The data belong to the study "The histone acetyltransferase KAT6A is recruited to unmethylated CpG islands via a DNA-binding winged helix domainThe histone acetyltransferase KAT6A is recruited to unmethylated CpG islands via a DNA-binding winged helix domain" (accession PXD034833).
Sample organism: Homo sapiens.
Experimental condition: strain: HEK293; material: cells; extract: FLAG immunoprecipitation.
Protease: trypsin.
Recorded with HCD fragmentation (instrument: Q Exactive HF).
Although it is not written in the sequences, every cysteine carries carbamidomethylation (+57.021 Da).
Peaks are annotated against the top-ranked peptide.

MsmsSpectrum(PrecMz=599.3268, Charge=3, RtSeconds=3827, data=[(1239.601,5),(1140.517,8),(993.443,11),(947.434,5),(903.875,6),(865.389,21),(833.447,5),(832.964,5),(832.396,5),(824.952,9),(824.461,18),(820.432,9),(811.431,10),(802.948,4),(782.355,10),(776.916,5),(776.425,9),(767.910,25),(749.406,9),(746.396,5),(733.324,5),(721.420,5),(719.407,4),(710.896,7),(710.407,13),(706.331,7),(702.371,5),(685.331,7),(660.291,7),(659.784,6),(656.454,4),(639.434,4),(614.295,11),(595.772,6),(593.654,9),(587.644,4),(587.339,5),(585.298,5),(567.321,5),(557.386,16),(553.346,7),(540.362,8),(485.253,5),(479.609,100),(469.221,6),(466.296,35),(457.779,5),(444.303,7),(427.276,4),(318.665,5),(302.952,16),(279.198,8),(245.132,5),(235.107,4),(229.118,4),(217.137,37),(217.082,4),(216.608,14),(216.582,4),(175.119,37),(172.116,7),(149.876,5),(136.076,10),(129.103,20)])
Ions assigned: 175.119 [y1]; 217.137 [a2]; 229.118 [LD internal]; 245.132 [b2]; 279.198 [y4 2+]; 427.276 [y3-NH3]; 444.303 [y3]; 457.779 [y7-NH3 2+]; 466.296 [y7 2+]; 479.609 [y11 3+]; 540.362 [y4-NH3]; 557.386 [y4]; 567.321 [y9 2+]; 593.654 [p-NH3 3+]; 639.434 [y5-NH3]; 656.454 [y5]; 767.910 [y12-NH3 2+]; 776.425 [y12 2+]; 811.431 [b13 2+]; 824.461 [y13-NH3 2+]; 832.964 [y13 2+]; 865.389 [b7]; 993.443 [b8]; 1140.517 [b9]
Proposed peptide: MLDFRSDQFVIIRR (0.99)
PTMs: none
Calculated monoisotopic mass: 1794.9563 Da
Error: +1.3 ppm
Share of listed intensity explained: 58%
Bond coverage: 10 of 13
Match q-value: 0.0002
Taxon: Homo sapiens
Stretches of unproven order: F4-R5, S6-D7, I12-R13